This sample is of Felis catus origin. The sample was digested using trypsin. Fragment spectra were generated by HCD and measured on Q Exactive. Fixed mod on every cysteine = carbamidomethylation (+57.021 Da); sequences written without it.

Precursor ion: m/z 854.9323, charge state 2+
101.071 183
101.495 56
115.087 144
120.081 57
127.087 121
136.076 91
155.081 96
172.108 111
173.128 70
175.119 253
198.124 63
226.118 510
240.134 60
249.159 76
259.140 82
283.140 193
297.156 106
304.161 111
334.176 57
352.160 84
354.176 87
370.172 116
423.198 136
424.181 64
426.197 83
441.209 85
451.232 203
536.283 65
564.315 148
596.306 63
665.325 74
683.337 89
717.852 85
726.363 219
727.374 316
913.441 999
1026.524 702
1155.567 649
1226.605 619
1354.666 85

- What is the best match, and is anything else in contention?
  LSGPQAELGEYLFER - 99%

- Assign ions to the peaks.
  y1 = 175.119 | y2 = 304.161 | y3 = 451.232 | y4 = 564.315 | y5 = 727.374 | y7 = 913.441 | y8 = 1026.524 | y9 = 1155.567 | y10 = 1226.605 | y11 = 1354.666 | y12++ = 726.363 | b7 = 683.337 | y12-NH3++ = 717.852 | b3-H2O = 240.134 | b6-H2O = 536.283 | b7-H2O = 665.325 | a2 = 173.128 | int GP-CO = 127.087 | int GP = 155.081 | int PQ-CO = 198.124 | int PQ = 226.118 | int GPQ = 283.140 | int PQA = 297.156 | int GPQA = 354.176 | int SGPQ = 370.172 | int PQAE = 426.197 | int PQAELG = 596.306 | Imm-Q = 101.071 | Imm-F = 120.081 | Imm-Y = 136.076

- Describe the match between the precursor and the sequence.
  Computed m/z 854.9307, giving +1.9 ppm error.

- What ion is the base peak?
  m/z: 913.441 | Ion: y7 | Description: the last 7 residues (GEYLFER), charge 1+

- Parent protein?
  Ferritin light chain (FTL, Q2MHN1), residues 155 to 169 (other genes whose proteins hold it: 1).

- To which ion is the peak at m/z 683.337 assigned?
  The peak at m/z 683.337 is the ion b7, which here means the first 7 residues (LSGPQAE), charge 1+.